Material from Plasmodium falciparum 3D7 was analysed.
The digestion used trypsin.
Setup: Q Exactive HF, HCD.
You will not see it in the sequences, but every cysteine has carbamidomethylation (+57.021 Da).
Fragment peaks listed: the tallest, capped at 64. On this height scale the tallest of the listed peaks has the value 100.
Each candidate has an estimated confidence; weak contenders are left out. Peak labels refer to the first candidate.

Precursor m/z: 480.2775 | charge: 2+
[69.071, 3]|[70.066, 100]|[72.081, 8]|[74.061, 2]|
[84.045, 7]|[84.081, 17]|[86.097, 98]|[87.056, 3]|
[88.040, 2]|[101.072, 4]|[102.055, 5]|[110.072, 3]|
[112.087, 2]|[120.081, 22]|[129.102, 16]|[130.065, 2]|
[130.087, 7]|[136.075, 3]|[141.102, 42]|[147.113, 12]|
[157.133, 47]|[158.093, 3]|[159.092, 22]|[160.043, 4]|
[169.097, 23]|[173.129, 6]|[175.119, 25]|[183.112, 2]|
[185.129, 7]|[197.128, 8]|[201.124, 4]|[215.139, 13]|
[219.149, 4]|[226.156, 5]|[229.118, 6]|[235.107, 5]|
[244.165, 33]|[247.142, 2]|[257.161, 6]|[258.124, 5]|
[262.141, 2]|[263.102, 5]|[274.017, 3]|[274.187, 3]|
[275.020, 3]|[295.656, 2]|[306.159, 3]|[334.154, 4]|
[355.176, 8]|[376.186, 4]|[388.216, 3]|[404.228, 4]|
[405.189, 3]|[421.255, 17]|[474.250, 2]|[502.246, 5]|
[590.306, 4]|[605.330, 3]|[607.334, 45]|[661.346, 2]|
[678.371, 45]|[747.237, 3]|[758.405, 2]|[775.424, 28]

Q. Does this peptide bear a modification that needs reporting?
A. Negative.

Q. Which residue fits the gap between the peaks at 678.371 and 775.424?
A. The separation is 97.053, consistent with proline (P) at residue mass 97.053.

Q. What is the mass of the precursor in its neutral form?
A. 958.540 Da, the result of (m/z minus 1.00728) times 2.

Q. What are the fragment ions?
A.
175.119: y(1) +R
274.187: y(2) +V
421.255: y(3) +F
607.334: y(4) +W
678.371: y(5) +A
775.424: y(6) +P
388.216: y(6)++
185.129: b(2) +AI
158.093: y(1)-NH3
257.161: y(2)-NH3
404.228: y(3)-NH3
590.306: y(4)-NH3
295.656: y(4)-NH3++
661.346: y(5)-NH3
758.405: y(6)-NH3
157.133: a(2)
141.102: int. PA-CO
169.097: int. PA
219.149: int. FV-CO
247.142: int. FV
258.124: int. AW
306.159: int. WF-CO
334.154: int. WF
355.176: int. PAW
405.189: int. AWF
502.246: int. PAWF
70.066: imm(P)
72.081: imm(V)
86.097: imm(L/I)
112.087: imm(R-NH3)
120.081: imm(F)
159.092: imm(W)

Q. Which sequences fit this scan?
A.
* AIPAWFVR	very high

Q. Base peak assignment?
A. m/z: 70.066 | Ion: imm(P) | Description: the immonium ion of proline